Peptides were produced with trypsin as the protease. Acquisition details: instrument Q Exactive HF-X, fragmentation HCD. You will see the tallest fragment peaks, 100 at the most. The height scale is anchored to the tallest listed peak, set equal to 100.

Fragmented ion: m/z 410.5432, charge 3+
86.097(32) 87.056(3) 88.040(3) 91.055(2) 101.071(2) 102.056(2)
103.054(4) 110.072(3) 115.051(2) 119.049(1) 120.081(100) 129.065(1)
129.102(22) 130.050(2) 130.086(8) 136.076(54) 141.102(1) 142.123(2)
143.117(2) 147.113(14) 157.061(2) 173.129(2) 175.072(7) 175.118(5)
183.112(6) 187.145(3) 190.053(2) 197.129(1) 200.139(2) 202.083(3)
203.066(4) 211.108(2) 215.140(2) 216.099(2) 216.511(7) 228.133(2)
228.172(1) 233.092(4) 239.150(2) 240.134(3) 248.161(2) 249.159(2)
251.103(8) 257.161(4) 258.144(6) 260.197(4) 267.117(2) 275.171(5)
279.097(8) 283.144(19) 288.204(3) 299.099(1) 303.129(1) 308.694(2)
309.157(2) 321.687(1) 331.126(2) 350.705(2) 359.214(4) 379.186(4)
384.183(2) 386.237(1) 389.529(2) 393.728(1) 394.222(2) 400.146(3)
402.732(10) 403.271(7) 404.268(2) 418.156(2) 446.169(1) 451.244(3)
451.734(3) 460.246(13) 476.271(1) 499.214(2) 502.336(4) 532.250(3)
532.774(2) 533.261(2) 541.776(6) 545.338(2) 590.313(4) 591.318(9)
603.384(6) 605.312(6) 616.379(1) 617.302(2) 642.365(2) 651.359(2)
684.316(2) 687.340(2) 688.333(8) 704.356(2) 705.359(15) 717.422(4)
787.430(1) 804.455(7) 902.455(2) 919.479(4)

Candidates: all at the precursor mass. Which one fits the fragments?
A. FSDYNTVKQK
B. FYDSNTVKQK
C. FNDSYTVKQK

The peptide is FYDSNTVKQK (B). Tally of matched b and y ions: 8 for A, 12 for B and 6 for C.

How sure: almost certain, 99%
Peak assignments: 87.056 immonium N | 88.040 immonium D | 101.071 immonium Q | 120.081 immonium F | 129.102 y1-H2O | 130.086 y1-NH3 | 136.076 immonium Y | 147.113 y1 | 175.072 int(DS-CO) | 202.083 int(SN) | 203.066 int(DS) | 216.099 int(NT) | 228.172 int(VK) | 251.103 int(YD-CO) | 257.161 y2-H2O | 258.144 y2-NH3 | 275.171 y2 | 279.097 int(YD) | 283.144 a2 | 303.129 int(SNT) | 350.705 y6-NH3++ | 359.214 y6++ | 386.237 y3-NH3 | 393.728 y7-H2O++ | 394.222 y7-NH3++ | 402.732 y7++ | 403.271 y3 | 418.156 int(DSNT) | 451.244 y8-H2O++ | 451.734 y8-NH3++ | 460.246 y8++ | 502.336 y4 | 532.774 y9-H2O++ | 533.261 b9-H2O++ | 541.776 y9++ | 603.384 y5 | 717.422 y6 | 787.430 y7-NH3 | 804.455 y7 | 902.455 y8-NH3 | 919.479 y8